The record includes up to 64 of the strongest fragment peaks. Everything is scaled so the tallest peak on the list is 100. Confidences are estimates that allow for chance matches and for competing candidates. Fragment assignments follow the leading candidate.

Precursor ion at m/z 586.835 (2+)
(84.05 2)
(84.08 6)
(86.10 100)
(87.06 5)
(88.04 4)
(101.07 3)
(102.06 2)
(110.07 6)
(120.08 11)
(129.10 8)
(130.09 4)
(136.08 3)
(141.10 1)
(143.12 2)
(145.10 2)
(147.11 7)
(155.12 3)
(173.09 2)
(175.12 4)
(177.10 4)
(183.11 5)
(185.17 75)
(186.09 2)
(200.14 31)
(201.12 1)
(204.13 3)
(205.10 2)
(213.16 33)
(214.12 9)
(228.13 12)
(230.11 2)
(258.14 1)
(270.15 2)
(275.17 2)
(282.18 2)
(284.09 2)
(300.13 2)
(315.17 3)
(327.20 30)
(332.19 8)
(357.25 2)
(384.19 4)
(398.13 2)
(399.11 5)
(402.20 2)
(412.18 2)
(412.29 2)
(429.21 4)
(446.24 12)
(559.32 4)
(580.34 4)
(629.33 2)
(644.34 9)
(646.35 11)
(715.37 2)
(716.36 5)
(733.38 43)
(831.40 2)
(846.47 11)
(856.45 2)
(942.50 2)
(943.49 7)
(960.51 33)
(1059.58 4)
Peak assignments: {"y1": 147.11, "y2": 275.17, "y3": 332.19, "y4": 446.24, "y5": 559.32, "y6": 646.35, "y7": 733.38, "y8": 846.47, "y9": 960.51, "y10": 1059.58, "b2": 213.16, "b3": 327.20, "y1-18": 129.10, "y1-17": 130.09, "y2-17": 258.14, "y3-17": 315.17, "y4-17": 429.21, "y6-17": 629.33, "y7-18": 715.37, "y7-17": 716.36, "y9-18": 942.50, "y9-17": 943.49, "a2": 185.17, "internal IS-18": 183.11, "internal GQ": 186.09, "internal NI-28": 200.14, "internal IS": 201.12, "internal VN": 214.12, "internal NI": 228.13, "internal NGQ": 300.13, "internal NISS": 402.20, "Imm-Q-17": 84.05, "Imm-K-17": 84.08, "Imm-L/I": 86.10, "Imm-N": 87.06, "Imm-Q": 101.07}
Best hit: IVNISSINGQK, secure, 99%
Chemical formula: C50H89N15O17
Calculated mass: 1171.6561 Da
Cleavages seen: 10 of 10
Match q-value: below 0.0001
Precursor neutral mass: 1171.655 Da
Residues the ladder does not order: none

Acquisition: The biological material was derived from Paracoccus denitrificans PD1222. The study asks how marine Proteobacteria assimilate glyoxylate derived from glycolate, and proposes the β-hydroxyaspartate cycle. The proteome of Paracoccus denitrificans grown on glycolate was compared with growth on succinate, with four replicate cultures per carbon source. The sample: strain: PD1222; material: cells; time: mid-exponential phase; extract: SDS lysate, tryptic peptides (SP3). Enzyme used for proteolysis: trypsin. Tandem mass spectra were obtained on Q Exactive.